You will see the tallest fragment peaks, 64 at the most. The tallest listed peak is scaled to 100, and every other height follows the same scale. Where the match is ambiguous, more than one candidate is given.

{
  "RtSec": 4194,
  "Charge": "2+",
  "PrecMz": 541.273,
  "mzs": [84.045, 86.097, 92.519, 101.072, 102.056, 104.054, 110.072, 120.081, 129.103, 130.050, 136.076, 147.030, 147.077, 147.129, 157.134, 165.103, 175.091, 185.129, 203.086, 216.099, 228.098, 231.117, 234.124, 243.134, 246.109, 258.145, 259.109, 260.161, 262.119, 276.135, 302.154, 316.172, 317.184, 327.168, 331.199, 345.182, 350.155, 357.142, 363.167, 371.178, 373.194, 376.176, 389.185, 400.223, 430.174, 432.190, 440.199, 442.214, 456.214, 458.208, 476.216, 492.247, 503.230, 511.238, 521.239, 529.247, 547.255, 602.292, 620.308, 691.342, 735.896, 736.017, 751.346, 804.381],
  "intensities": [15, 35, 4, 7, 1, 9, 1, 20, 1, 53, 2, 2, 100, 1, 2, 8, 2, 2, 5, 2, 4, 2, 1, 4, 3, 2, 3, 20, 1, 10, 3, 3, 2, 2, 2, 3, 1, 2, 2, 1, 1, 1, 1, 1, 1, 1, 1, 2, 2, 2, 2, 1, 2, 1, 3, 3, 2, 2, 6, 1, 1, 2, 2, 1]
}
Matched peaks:
147.077  y1 +Q
260.161  y2 +L
331.199  y3 +A
276.135  b2 +FQ
363.167  b3 +S
521.239  b5 +SA
620.308  b6 +V
751.346  b7 +M
130.050  y1-NH3
243.134  y2-NH3
259.109  b2-NH3
432.190  b4-H2O
503.230  b5-H2O
602.292  b6-H2O
157.134  internal-AL-CO
175.091  internal-MA-CO
185.129  internal-AL
203.086  internal-MA
216.099  internal-QS
228.098  internal-SSA-H2O
231.117  internal-VM
246.109  internal-SSA
258.145  internal-SAV
302.154  internal-AVM
316.172  internal-MAL
373.194  internal-AVMA
389.185  internal-SAVM
84.045  imm(Q-NH3)
86.097  imm(L/I)
101.072  imm(Q)
104.054  imm(M)
120.081  imm(F)
Candidate peptides:
- FQSSAVMALQ (confident, 99%)
Mods: none; Bond coverage: 7 of 9; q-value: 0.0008; Precursor neutral mass: 1080.531 Da; Cleavage: one end was not made by the enzyme; Stretches of unproven order: F1-Q2, S4-A5

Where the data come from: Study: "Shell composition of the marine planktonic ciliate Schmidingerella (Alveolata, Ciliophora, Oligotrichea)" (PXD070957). Sample details: organism: Schmidingerella; strain: SPMC 176; material: shells; medium: artificial seawater with f/2 medium, fed Heterocapsa triquetra and Isochrysis galbana; extract: proteinase K then trypsin digest. For digestion, trypsin was used. Tandem mass spectra were obtained on Q Exactive by means of HCD fragmentation.